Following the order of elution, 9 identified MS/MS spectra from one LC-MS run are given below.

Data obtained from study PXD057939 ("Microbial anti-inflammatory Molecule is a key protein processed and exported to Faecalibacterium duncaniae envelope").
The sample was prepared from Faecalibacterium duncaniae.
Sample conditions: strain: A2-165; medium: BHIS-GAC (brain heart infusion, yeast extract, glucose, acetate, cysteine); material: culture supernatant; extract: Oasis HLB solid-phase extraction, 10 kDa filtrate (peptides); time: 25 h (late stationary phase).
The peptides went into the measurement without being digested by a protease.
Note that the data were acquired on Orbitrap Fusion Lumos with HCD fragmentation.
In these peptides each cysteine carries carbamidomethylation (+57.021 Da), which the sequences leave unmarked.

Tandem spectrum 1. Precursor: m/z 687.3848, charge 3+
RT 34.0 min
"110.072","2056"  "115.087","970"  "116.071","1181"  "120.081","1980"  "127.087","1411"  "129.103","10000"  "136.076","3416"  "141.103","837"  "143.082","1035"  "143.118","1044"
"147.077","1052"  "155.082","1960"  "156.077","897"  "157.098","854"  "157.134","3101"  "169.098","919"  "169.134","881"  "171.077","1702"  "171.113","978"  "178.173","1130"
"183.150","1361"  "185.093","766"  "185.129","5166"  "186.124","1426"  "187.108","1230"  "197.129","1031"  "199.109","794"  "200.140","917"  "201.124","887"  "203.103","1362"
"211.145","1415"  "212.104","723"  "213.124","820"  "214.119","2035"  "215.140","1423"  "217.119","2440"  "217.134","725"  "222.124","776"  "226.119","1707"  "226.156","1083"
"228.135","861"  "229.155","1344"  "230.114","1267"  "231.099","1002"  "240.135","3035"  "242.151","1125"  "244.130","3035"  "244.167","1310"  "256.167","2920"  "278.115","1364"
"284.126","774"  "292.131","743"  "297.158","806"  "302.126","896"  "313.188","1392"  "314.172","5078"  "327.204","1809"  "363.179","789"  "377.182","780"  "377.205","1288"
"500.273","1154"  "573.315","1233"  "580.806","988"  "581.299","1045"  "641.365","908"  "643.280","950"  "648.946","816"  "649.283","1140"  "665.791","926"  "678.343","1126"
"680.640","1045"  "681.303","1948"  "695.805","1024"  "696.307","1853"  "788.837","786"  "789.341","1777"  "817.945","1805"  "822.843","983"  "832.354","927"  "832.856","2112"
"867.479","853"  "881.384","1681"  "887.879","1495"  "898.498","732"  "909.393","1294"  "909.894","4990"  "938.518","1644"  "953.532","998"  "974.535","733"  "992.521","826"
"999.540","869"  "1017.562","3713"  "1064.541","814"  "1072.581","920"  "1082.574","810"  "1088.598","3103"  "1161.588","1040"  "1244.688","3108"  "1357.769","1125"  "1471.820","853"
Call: IAAAVYNLGVAPTKNTVKET
Probability: 0.99
Bonds covered: 10 of 19
Order taken from the database: I1-A2, G9-V10, P12-V17, K18-T20
Ions assigned:
136.076 → imm. Y
157.134 → a2
185.129 → b2
214.119 → AAA internal
228.135 → GVA internal
231.099 → y2-H2O
242.151 → AAV internal
256.167 → b3
313.188 → AAAV internal
327.204 → b4
377.182 → VYN internal
377.205 → y3
641.365 → PTKNTV internal
817.945 → y15 2+
867.479 → y16 2+
938.518 → y18 2+
1017.562 → y9
1088.598 → y10
1244.688 → y12
1357.769 → y13
1471.820 → y14

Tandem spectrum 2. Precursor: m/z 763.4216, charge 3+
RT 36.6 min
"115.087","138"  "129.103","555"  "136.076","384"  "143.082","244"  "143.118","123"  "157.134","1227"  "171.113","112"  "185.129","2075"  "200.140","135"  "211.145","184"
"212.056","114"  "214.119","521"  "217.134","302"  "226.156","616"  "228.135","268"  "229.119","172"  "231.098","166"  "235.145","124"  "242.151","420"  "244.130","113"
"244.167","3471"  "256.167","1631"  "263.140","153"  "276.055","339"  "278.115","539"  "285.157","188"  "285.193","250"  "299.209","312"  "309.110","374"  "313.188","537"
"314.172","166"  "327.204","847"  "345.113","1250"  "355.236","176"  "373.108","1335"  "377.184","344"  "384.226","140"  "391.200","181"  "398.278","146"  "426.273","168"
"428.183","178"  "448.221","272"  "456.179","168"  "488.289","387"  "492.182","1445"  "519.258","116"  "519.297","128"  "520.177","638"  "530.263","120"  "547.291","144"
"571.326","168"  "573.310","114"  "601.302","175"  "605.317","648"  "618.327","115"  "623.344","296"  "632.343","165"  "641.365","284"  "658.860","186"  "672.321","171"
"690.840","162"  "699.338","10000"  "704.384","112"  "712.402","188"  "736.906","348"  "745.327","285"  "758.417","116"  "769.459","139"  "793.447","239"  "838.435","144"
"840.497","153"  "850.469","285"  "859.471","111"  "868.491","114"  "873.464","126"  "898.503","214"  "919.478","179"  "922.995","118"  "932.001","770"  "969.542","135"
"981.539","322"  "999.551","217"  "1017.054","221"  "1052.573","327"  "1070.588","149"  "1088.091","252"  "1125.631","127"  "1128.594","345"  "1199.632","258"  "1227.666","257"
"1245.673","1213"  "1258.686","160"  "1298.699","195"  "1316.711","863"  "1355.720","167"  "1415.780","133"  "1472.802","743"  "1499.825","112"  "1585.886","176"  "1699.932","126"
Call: IAAAVYNLGVAPTKNTVKETEV
Probability: 0.99
Bonds covered: 14 of 21
Order taken from the database: P12-K14, N15-T16, K18-V22
Ions assigned:
136.076 → imm. Y
157.134 → a2
185.129 → b2
214.119 → AAA internal
228.135 → GVA internal
229.119 → y2-H2O
242.151 → AAV internal
256.167 → b3
285.157 → NLG internal
299.209 → a4
313.188 → AAAV internal
327.204 → b4
377.184 → VYN internal
384.226 → NLGV internal
391.200 → YNL internal
398.278 → a5
426.273 → b5
448.221 → AVYN internal
571.326 → b6-H2O
605.317 → y5
623.344 → y11 2+
641.365 → PTKNTV internal
658.860 → y12 2+
704.384 → y6
736.906 → y14 2+
793.447 → y15 2+
850.469 → y16 2+
919.478 → y8
922.995 → y17-H2O 2+
932.001 → y17 2+
981.539 → y18 2+
1017.054 → y19 2+
1052.573 → y20 2+
1088.091 → y21 2+
1227.666 → y11-H2O
1245.673 → y11
1298.699 → y12-H2O
1316.711 → y12
1415.780 → y13
1472.802 → y14
1585.886 → y15
1699.932 → y16

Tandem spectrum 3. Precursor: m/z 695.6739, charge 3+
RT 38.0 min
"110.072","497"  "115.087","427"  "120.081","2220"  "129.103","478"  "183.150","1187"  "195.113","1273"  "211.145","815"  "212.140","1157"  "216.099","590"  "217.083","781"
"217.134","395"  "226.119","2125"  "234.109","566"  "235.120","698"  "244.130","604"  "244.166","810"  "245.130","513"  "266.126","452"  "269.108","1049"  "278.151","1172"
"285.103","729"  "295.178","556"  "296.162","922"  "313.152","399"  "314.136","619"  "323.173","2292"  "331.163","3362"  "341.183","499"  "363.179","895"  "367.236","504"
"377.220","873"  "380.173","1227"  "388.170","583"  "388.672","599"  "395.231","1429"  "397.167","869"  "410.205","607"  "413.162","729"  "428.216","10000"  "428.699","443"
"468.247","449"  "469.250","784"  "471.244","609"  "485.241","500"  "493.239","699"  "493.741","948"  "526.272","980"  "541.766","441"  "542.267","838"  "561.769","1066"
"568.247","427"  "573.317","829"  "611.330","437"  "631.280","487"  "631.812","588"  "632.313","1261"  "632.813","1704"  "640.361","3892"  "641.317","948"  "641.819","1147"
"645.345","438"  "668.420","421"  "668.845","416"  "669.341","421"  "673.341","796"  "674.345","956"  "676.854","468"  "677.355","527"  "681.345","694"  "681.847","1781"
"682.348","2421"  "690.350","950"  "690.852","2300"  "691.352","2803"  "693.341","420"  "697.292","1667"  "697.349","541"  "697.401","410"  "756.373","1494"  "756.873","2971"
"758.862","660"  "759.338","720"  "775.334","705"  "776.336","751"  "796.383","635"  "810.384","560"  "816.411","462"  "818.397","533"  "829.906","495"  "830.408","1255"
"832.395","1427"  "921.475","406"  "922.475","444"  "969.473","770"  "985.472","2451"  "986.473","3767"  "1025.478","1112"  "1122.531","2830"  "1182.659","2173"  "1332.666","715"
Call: MHQPHQPLPPTVM(+15.99)FPPQS
Probability: 0.90
Alternatives: M(+15.99)HQPHQPLPPTVMFPPQS 0.05
Bonds covered: 11 of 17
Order taken from the database: M1-H2, P4-H5, P9-T11, M13-F14, Q17-S18
Ions assigned (top candidate):
110.072 → imm. H
120.081 → imm. F
216.099 → y2-H2O
217.083 → y2-NH3
234.109 → y2
269.108 → b2
278.151 → PPT-H2O internal
296.162 → PPT internal
313.152 → y3-H2O
314.136 → y3-NH3
323.173 → PPQ internal
331.163 → y3
363.179 → HQP internal
380.173 → b6 2+
395.231 → PPTV internal
397.167 → b3
410.205 → y4-H2O
428.216 → y4
428.699 → b7 2+
485.241 → b8 2+
542.267 → PPTVM(+15.99) internal
573.317 → PHQPL internal
631.280 → b5
632.813 → b11 2+
674.345 → precursor-CH4SO 3+
682.348 → b12 2+
759.338 → b6
969.473 → b8

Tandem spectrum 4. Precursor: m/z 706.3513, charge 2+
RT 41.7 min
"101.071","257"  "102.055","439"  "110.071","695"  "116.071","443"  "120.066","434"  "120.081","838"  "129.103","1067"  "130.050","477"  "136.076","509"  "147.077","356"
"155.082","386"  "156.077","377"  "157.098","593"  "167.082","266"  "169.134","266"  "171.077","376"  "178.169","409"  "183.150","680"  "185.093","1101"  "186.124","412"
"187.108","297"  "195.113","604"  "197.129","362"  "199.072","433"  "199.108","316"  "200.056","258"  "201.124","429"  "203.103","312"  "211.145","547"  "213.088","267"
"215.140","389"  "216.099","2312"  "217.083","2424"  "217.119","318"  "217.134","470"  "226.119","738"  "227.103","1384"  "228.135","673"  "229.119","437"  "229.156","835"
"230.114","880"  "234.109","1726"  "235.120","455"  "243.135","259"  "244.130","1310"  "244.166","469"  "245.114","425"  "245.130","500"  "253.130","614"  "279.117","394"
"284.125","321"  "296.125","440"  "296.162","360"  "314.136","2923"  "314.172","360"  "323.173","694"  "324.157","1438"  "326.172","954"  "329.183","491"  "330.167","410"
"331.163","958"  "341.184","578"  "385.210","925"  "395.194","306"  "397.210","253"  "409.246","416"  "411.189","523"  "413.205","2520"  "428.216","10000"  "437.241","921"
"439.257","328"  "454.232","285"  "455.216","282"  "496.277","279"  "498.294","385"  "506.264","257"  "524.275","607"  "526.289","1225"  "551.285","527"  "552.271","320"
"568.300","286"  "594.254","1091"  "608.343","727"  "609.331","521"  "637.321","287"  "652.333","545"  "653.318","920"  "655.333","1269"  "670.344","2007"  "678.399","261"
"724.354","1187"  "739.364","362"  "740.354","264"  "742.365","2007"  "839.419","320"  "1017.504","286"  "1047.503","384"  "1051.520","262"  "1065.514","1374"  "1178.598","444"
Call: SPEVIESPPEINT
Probability: 0.99
Bonds covered: 10 of 12
Order taken from the database: S1-P2, P9-E10
Ions assigned:
102.055 → y1-H2O
120.066 → y1
157.098 → a2
167.082 → b2-H2O
185.093 → b2
216.099 → y2-H2O
217.083 → y2-NH3
234.109 → y2
296.125 → b3-H2O
314.136 → b3
324.157 → PPE internal
326.172 → PEV internal
329.183 → y3-H2O
330.167 → y3-NH3
385.210 → a4
395.194 → b4-H2O
411.189 → ESPP internal
413.205 → b4
437.241 → PPEI internal
439.257 → PEVI internal
454.232 → PEIN internal
498.294 → a5
526.289 → b5
551.285 → PPEIN internal
568.300 → PEVIE internal
637.321 → b6-H2O
652.333 → y6-H2O
653.318 → y6-NH3
655.333 → b6
670.344 → y6
724.354 → b7-H2O
739.364 → y7-H2O
740.354 → y7-NH3
742.365 → b7
839.419 → b8
1047.503 → b10-H2O
1065.514 → b10
1178.598 → b11

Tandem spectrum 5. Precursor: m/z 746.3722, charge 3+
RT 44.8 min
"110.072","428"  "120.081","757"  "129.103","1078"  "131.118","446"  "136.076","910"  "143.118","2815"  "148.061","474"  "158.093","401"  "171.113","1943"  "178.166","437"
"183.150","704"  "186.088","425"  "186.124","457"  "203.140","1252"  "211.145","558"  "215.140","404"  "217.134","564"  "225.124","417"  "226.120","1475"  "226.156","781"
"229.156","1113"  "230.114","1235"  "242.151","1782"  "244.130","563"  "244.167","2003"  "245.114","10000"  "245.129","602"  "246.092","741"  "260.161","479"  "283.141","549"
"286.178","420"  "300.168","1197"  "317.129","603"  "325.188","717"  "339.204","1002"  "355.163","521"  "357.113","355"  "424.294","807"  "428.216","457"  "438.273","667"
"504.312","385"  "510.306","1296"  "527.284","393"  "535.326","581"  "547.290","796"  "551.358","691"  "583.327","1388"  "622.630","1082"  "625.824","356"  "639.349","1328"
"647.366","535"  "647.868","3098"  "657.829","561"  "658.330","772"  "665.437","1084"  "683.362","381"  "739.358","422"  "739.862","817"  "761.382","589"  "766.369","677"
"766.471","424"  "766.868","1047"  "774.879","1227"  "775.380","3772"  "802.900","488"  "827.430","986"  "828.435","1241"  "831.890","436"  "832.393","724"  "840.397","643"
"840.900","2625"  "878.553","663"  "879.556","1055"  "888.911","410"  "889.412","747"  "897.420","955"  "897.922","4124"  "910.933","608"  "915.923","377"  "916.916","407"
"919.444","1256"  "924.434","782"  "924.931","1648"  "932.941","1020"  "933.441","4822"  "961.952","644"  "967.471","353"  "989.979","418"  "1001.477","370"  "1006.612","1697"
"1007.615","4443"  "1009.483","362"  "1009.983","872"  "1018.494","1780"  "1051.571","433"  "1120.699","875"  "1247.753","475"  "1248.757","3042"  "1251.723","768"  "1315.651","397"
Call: KGNPIEKNNFGDYAMNALGIA
Probability: 0.90
Bonds covered: 12 of 20
Order taken from the database: K1-G2, P4-I5, K7-D12, I20-A21
Ions assigned:
120.081 → imm. F
136.076 → imm. Y
186.124 → b2
203.140 → y2
242.151 → y3-H2O
260.161 → y3
283.141 → b3-NH3
300.168 → b3
510.306 → b5
639.349 → b6
657.829 → b12 2+
658.330 → b12 2+ isotope
739.358 → b13 2+
766.369 → b14-NH3 2+
766.868 → b14-NH3 2+ isotope
774.879 → b14 2+
831.890 → b15-NH3 2+
832.393 → b15-NH3 2+ isotope
840.397 → b15 2+
888.911 → b16-NH3 2+
889.412 → b16-NH3 2+ isotope
897.420 → b16 2+
924.434 → b17-NH3 2+
924.931 → b17-NH3 2+ isotope
932.941 → b17 2+
1009.483 → b19-NH3 2+

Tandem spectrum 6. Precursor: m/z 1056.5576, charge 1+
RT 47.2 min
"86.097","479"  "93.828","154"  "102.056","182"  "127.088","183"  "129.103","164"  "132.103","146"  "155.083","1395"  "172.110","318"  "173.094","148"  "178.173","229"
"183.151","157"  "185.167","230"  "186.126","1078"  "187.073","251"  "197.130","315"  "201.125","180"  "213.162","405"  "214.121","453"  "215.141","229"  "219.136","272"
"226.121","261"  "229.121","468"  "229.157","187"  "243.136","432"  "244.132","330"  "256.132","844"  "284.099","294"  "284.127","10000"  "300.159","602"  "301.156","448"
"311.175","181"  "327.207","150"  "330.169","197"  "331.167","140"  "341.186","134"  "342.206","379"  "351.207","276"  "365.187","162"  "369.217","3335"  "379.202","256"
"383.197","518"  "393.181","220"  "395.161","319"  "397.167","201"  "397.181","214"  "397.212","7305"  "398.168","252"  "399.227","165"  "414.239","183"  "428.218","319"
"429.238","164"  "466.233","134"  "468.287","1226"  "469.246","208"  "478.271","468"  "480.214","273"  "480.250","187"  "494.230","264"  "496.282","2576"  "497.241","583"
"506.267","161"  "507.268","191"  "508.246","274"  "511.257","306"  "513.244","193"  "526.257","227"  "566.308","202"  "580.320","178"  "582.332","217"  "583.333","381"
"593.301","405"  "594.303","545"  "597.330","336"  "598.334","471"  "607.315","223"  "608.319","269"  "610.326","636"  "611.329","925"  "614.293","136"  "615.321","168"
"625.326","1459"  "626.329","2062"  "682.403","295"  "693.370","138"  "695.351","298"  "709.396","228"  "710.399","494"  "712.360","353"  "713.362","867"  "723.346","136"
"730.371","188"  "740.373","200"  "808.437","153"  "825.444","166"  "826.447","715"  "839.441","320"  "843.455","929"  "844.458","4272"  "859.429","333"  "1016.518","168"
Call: NVPGEIVESL
Probability: 0.90
Bonds covered: 7 of 9
Order taken from the database: N1-V2, G4-E5
Ions assigned:
86.097 → imm. L/I
102.056 → imm. E
132.103 → y1
186.126 → a2
201.125 → y2-H2O
214.121 → b2
219.136 → y2
311.175 → b3
330.169 → y3-H2O
429.238 → y4-H2O
469.246 → a5
480.214 → b5-NH3
497.241 → b5
582.332 → a6
593.301 → b6-NH3
610.326 → b6
709.396 → b7
825.444 → y8-H2O
843.455 → y8

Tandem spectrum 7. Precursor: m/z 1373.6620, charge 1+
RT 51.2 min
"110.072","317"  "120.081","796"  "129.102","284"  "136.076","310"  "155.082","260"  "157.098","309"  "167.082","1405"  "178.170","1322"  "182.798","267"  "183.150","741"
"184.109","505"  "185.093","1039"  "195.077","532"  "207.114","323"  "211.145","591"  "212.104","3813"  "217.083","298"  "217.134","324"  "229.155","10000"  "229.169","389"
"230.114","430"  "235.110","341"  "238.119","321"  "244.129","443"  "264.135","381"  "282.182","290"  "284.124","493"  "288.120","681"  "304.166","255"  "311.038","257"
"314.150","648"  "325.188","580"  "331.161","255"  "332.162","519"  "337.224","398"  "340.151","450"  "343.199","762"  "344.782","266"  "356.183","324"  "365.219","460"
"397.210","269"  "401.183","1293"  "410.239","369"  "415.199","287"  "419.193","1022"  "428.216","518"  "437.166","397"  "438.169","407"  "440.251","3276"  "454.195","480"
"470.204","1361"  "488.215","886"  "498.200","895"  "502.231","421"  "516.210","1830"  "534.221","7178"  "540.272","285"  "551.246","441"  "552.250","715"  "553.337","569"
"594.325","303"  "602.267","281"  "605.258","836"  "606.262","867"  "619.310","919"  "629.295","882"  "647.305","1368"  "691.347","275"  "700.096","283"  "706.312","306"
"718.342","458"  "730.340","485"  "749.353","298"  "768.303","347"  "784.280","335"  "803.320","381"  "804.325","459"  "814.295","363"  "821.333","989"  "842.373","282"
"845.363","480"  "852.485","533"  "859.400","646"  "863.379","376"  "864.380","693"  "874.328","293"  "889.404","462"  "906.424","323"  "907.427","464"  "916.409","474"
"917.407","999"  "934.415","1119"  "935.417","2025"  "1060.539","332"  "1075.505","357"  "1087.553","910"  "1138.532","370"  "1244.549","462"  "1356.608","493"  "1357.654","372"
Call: TDAPSFSDIPNPI
Probability: 0.99
Bonds covered: 7 of 12
Order taken from the database: T1-D2, P4-S7, P12-I13
Ions assigned:
120.081 → imm. F
211.145 → y2-H2O
217.083 → b2
229.155 → y2
284.124 → DAP internal
288.120 → b3
314.150 → PSF-H2O internal
325.188 → y3-H2O
332.162 → PSF internal
343.199 → y3
419.193 → PSFS internal
437.166 → SFSD internal
440.251 → y4
534.221 → PSFSD internal
553.337 → y5
647.305 → PSFSDI internal
706.312 → b7
803.320 → b8-H2O
821.333 → b8
906.424 → a9
916.409 → b9-H2O
934.415 → b9

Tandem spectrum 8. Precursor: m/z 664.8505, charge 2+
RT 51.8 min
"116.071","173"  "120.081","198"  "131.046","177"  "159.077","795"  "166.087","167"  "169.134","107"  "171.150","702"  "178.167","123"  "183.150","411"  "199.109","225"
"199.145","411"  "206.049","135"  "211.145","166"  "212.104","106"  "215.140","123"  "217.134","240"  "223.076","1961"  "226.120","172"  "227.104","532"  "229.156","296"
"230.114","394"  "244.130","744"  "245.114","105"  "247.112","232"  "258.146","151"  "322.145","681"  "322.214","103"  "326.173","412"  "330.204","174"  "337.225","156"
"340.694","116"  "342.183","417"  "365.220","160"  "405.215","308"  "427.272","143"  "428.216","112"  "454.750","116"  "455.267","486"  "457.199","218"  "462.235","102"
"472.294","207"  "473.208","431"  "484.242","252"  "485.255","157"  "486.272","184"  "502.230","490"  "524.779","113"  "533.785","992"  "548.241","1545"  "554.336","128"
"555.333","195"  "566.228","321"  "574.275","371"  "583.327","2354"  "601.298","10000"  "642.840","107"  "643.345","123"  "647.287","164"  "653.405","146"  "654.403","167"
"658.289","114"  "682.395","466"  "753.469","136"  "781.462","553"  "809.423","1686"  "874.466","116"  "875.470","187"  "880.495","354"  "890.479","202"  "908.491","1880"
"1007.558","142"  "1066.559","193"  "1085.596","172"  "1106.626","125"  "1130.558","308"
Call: VVPPFLQPEVM(+15.99)G
Probability: 0.90
Bonds covered: 5 of 11
Order taken from the database: P3-L6, P8-E9, M11-G12
Ions assigned:
120.081 → imm. F
159.077 → y2-CH4SO
171.150 → a2
199.145 → b2
223.076 → y2
258.146 → y3-CH4SO
322.145 → y3
484.242 → y5-CH4SO
548.241 → y5
653.405 → b6
658.289 → y6-H2O
753.469 → a7
781.462 → b7
1007.558 → b9
1066.559 → y10-CH4SO
1106.626 → b10
1130.558 → y10

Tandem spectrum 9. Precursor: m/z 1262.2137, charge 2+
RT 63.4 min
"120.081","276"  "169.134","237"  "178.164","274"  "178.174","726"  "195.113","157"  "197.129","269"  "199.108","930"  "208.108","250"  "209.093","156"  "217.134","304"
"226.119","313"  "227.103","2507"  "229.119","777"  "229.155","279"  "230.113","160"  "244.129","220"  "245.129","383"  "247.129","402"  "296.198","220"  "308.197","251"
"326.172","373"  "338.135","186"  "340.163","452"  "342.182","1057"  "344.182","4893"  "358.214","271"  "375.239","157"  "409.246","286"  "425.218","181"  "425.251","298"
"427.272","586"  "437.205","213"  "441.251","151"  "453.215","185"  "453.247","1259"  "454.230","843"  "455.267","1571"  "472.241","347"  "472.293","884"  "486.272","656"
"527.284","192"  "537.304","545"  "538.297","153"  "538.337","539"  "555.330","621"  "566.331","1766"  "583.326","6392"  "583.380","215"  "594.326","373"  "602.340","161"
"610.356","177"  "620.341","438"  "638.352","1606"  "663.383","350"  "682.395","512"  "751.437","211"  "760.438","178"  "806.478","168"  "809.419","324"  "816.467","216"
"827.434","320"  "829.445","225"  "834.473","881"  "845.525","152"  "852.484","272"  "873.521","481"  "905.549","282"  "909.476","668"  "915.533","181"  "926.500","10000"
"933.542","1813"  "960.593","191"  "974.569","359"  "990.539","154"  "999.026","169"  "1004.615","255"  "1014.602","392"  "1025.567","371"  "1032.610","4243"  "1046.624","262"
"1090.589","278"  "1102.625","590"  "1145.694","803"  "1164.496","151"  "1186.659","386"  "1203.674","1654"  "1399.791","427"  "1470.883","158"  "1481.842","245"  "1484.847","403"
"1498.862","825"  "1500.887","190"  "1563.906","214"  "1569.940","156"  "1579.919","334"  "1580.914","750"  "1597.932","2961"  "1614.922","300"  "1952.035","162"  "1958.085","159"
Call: LPQNIPPLTQTPVVVPPFLQPEV
Probability: 0.99
Bonds covered: 15 of 22
Order taken from the database: L1-N4, P12-V13, P17-L19, E22-V23
Ions assigned:
120.081 → imm. F
169.134 → PV-CO internal
195.113 → PP internal
197.129 → PV internal
199.108 → TP internal
209.093 → PE-H2O internal
217.134 → PF-CO internal
226.119 → PQ internal
227.103 → PE internal
229.119 → y2-H2O
230.113 → TQ internal
245.129 → PF internal
247.129 → y2
296.198 → PVV internal
308.197 → IPP internal
326.172 → y3-H2O
340.163 → PQN internal
342.182 → PPF internal
344.182 → y3
358.214 → PFL internal
409.246 → PPLT internal
425.251 → a4
441.251 → VPPF internal
453.247 → b4
454.230 → y4-H2O
455.267 → PPFL internal
472.241 → y4
486.272 → PFLQ internal
537.304 → PPLTQ internal
538.337 → a5
566.331 → b5
583.326 → PPFLQ internal
638.352 → PPLTQT internal
663.383 → b6
760.438 → b7
829.445 → y7
845.525 → a8
873.521 → b8
909.476 → y8-NH3
926.500 → y8
974.569 → b9
1025.567 → y9
1102.625 → b10
1186.659 → b11-NH3
1203.674 → b11
1399.791 → b13
1481.842 → b14-NH3
1498.862 → b14
1569.940 → a15
1579.919 → b15-H2O
1580.914 → b15-NH3
1597.932 → b15
1958.085 → y18